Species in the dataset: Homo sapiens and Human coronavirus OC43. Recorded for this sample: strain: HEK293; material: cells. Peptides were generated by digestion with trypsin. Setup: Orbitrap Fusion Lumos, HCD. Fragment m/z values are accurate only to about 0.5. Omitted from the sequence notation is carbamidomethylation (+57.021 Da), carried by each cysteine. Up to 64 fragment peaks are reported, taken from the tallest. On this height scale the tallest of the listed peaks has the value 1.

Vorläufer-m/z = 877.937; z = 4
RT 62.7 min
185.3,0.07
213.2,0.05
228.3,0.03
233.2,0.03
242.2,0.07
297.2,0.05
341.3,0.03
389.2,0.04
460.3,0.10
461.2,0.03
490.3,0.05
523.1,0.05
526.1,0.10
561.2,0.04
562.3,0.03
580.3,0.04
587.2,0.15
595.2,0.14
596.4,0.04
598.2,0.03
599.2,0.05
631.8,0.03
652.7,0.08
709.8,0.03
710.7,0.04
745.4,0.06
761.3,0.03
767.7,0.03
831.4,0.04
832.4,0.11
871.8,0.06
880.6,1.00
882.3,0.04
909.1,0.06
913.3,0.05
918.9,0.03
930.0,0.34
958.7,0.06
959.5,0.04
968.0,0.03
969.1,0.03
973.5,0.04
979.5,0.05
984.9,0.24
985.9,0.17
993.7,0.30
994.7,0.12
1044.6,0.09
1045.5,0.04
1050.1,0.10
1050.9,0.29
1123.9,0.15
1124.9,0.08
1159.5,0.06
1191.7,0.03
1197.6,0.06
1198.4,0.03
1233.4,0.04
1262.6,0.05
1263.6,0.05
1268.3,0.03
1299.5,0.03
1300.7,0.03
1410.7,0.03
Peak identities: 213.2 b2, 460.3 y4, 461.2 y4 isotope, 580.3 b6, 595.2 y11^2, 652.7 y12^2, 745.4 y7, 880.6 y16^2, 930.0 y17^2, 973.5 b9, 979.5 b18-18^2, 984.9 y18-18^2, 993.7 y18^2, 1044.6 b10, 1045.5 b10 isotope, 1050.9 y19^2, 1123.9 y20^2, 1159.5 y21^2, 1191.7 b11, 1262.6 b12
Best candidate: VLPAQATEYAFAFIQVPQ[Deamidated]DDDARTDAVDSVVR
Conf.: 70%
Other contenders: -
Neutral mass: 3507.719 Da